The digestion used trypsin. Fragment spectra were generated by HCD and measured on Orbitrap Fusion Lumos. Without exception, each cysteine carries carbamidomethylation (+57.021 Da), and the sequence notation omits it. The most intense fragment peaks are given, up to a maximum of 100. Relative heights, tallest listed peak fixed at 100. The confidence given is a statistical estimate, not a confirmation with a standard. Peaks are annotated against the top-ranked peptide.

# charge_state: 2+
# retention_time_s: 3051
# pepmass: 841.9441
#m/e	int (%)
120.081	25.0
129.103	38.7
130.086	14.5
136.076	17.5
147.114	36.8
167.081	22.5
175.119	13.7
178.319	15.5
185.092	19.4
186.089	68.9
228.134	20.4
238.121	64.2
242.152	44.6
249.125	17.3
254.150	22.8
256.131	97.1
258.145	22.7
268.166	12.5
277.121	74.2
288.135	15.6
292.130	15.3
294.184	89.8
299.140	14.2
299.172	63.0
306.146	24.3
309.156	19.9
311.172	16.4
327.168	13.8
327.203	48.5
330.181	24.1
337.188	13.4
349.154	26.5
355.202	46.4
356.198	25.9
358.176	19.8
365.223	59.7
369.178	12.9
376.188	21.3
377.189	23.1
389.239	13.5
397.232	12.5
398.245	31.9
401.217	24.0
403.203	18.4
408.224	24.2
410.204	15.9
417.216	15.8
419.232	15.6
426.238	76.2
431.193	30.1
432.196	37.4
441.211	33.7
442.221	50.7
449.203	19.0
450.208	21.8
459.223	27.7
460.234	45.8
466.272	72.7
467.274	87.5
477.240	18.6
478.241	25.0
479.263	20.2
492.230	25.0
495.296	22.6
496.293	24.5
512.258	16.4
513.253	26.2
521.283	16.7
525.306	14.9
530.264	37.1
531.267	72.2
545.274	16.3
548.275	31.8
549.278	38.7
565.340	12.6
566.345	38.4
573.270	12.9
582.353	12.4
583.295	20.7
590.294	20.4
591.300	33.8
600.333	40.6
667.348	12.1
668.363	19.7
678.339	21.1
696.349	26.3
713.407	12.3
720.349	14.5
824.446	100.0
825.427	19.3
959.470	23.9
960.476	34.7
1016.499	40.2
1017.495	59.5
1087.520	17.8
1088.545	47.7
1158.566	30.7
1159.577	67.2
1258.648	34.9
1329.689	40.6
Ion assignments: 147.114 y1 +K, 492.230 y4 +SEE, 591.300 y5 +V, 720.349 y6 +E, 959.470 y9 +PAA, 1016.499 y10 +G, 1087.520 y11 +A, 1158.566 y12 +A, 185.092 b2 +PS, 256.131 b3 +A, 355.202 b4 +V, 426.238 b5 +A, 525.306 b6 +V, 129.103 y1-H2O, 130.086 y1-NH3, 258.145 y2-H2O, 167.081 b2-H2O, 238.121 b3-H2O, 337.188 b4-H2O, 408.224 b5-H2O, 228.134 a3, 327.203 a4, 398.245 a5, 242.152 int AVA, 299.172 int VAAG, 369.178 int PAAE
Putative peptide: PSAVAVAAGPAAEVSEEK
Match probability: 99%
Mods: none
Mass error: +12.7 ppm
Cleavages seen: 12 of 17
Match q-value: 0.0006
Specificity: one end was not made by the enzyme
Order taken from the database: P1-S2, P10-A12, S15-E17